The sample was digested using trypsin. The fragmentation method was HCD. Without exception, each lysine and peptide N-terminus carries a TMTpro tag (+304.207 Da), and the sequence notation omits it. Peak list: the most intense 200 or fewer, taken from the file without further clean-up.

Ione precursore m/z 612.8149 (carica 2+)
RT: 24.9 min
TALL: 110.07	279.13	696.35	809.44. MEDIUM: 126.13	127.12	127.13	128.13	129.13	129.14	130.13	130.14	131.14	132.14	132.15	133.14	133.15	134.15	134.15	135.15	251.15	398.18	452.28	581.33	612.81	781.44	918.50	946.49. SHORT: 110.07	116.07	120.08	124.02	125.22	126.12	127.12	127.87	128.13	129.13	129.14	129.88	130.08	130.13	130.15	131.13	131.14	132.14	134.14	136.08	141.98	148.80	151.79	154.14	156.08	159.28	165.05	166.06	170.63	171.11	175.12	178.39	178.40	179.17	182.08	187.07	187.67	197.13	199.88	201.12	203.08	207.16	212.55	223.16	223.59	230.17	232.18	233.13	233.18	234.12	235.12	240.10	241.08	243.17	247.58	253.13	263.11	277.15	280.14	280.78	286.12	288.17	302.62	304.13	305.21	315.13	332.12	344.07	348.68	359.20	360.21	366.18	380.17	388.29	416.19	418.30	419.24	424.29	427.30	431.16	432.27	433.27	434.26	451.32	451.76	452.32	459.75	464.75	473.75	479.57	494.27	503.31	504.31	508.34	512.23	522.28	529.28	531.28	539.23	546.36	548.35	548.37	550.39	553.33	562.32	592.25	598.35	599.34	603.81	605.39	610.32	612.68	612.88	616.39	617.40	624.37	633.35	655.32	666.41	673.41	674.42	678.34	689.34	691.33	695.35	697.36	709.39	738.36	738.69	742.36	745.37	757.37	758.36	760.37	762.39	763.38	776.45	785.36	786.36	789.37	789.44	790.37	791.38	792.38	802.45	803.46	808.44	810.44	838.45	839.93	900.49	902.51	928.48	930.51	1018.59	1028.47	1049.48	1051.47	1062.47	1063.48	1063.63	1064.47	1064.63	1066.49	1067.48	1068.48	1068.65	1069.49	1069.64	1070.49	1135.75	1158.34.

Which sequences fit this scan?
FEDIHPY
Confidence: 0.99

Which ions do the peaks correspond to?
- y1, 182.08
- y2, 279.13
- y3, 416.19
- y4, 529.28
- b1, 452.28
- b2, 581.33
- b3, 696.35
- b4, 809.44
- b5, 946.49
- b5^2+, 473.75
- b6^2+, 522.28
- y3-18, 398.18
- b3-18, 678.34
- b5-18, 928.48
- b5-18^2+, 464.75
- a1, 424.29
- a2, 553.33
- a4, 781.44
- a5, 918.50
- prec-18^2+, 603.81
- int. IH-28, 223.16
- int. HP, 235.12
- int. IH, 251.15
- int. DIH, 366.18
- imm H, 110.07
- imm F, 120.08
- imm Y, 136.08
- whole tag, 305.21
- reporter ion, 126.12
- reporter ion, 126.13
- reporter ion, 127.12
- reporter ion, 127.12
- reporter ion, 127.13
- reporter ion, 128.13
- reporter ion, 128.13
- reporter ion, 129.13
- reporter ion, 129.13
- reporter ion, 129.14
- reporter ion, 129.14
- reporter ion, 130.13
- reporter ion, 130.13
- reporter ion, 130.14
- reporter ion, 130.15
- reporter ion, 131.13
- reporter ion, 131.14
- reporter ion, 131.14
- reporter ion, 132.14
- reporter ion, 132.14
- reporter ion, 132.15
- reporter ion, 133.14
- reporter ion, 133.15
- reporter ion, 134.14
- reporter ion, 134.15
- reporter ion, 134.15
- reporter ion, 135.15
- y2 isotope, 280.14
- b3 isotope, 697.36
- b4 isotope, 810.44

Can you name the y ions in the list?
y1, y2, y3 and y4.

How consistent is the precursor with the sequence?
The theoretical value, m/z 612.8146, yields a relative error of +0.4 ppm.

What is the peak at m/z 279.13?
m/z 279.13 is assigned as y2, that is, the last 2 residues (PY), charge 1+.

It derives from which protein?
Heat shock protein homolog SSE1 (SSE1, P32589), residues 394 to 400.